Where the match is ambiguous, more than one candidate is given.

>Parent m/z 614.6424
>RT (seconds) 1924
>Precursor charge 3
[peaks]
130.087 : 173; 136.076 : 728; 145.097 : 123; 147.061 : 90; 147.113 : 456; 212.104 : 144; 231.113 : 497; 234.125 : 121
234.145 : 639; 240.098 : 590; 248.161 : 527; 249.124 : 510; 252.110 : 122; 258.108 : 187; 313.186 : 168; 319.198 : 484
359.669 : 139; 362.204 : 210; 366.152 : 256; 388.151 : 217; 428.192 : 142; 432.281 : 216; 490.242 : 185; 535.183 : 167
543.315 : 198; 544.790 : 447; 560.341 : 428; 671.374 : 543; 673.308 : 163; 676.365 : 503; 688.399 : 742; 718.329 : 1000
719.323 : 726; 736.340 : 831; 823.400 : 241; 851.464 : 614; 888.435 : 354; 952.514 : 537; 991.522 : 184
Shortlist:
1. EQIHNNPGTYQQLATK (0.99)
Modifications: none; Chemical formula: C79H124N24O27; Calculated mass: 1840.9068 Da; Matched intensity: 68%; Backbone bonds with an ion: 10 of 15; From protein: Leiomodin-3 (Lmod3, E9QA62); Observed mass: 1840.905 Da; Order not shown by the fragments: E1-Q2, I3-N6, P7-G8
Marked peaks: 130.09 y1-NH3 | 136.08 imm. Y | 147.11 y1 | 212.10 int NP | 240.10 b2-H2O | 248.16 y2 | 252.11 int HN | 258.11 b2 | 313.19 int QLA | 319.20 y3 | 359.67 b6-H2O^2 | 366.15 int HNN | 432.28 y4 | 490.24 b4-H2O | 543.32 y5-NH3 | 544.79 y10-H2O^2 | 560.34 y5 | 671.37 y6-NH3 | 688.40 y6 | 718.33 b6-H2O | 736.34 b6 | 851.46 y7 | 952.51 y8 | 991.52 y9-H2O

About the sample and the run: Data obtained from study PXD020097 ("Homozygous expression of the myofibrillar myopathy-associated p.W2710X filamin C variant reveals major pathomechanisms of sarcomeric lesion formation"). Source species: Mus musculus. The study examines homozygous knock-in mice carrying the myofibrillar myopathy-associated filamin C p.W2711X truncation to uncover mechanisms of sarcomeric lesion formation. Type I and type II fibers were laser-microdissected from soleus muscle of homozygous and wild-type mice and compared by label-free spectral-counting proteomics. Conditions of this sample: material: soleus muscle fiber sarcoplasm, laser-microdissected; extract: tryptic digest. Peptides were generated by digestion with trypsin. The peptides were measured on Q Exactive.